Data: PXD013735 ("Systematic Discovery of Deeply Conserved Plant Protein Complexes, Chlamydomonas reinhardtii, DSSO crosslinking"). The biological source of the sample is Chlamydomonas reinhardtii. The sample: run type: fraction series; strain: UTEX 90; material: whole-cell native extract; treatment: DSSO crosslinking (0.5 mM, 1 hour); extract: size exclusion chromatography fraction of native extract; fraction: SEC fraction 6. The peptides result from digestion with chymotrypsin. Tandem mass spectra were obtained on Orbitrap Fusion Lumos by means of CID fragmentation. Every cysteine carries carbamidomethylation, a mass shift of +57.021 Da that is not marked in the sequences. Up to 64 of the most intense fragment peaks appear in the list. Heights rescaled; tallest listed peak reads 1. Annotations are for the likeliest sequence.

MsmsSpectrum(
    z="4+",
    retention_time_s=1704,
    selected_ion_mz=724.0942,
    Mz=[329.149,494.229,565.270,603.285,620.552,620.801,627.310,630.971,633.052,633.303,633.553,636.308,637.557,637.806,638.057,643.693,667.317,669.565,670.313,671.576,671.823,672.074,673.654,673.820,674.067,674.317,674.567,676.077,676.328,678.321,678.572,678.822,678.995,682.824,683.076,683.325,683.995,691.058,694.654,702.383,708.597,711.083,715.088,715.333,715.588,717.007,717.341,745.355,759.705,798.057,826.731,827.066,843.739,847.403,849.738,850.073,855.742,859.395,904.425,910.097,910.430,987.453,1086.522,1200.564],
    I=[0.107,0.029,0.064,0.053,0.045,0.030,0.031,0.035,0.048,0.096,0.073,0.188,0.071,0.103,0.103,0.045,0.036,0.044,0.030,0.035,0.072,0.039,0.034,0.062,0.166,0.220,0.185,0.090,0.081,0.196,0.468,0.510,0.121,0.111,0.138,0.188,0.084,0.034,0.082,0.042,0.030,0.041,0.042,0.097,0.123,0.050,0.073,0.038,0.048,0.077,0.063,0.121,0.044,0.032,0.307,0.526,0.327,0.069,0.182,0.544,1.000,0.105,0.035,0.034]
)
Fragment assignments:
- y2, 329.15
- y6, 745.36
- y7, 859.40
- y8, 987.45
- y8++, 494.23
- y9, 1086.52
- y10, 1200.56
- b12++, 717.34
- b14++, 847.40
- b14+++, 565.27
- b15++, 904.43
- b15+++, 603.29
- b16+++, 636.31
- b17+++, 679.00
- b18+++, 717.01
- b19+++, 759.71
- b21+++, 826.73
- b22+++, 855.74
- b23+++, 910.10
- b21+++ isotope, 827.07
- b23+++ isotope, 910.43
Ranked matches: {"RGRM(ox)STKEVDEQM(ox)LNVQNKNSSYF": "90%"}
Modifications: oxidation on M4 and oxidation on M13
Mass error: -0.6 ppm
Matched intensity: 40%
From protein: Tubulin beta-1/beta-2 chain (TUBB1, P04690)
Location: 318-341
Order taken from the database: R1-Q12, M13-L14, N20-S21